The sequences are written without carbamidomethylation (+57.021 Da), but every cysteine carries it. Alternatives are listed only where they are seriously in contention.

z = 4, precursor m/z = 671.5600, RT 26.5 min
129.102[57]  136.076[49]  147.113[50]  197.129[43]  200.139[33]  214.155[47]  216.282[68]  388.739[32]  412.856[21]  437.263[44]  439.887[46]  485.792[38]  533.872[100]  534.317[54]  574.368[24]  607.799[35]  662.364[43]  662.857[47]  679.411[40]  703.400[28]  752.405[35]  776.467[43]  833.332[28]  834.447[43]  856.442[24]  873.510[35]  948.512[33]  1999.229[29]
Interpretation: KAQVEGEKDMCGGCDALMELNSLK (confidence 60%)
Precursor neutral mass: 2682.211 Da
Assignments:
| m/z | ion |
|---|---|
| 129.102 | y1-H2O |
| 147.113 | y1 |
| 200.139 | b2 |
| 703.400 | y6 |
| 833.332 | b15++ |
| 834.447 | y7 |

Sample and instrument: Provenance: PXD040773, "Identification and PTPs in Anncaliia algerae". Source organism: Anncaliia algerae. The sample: material: purified polar tubes from germinated spores; extract: total extract: 2.5% SDS with 100 mM DTT. The peptides result from digestion with trypsin. How were the spectra acquired? On Q Exactive HF, using HCD.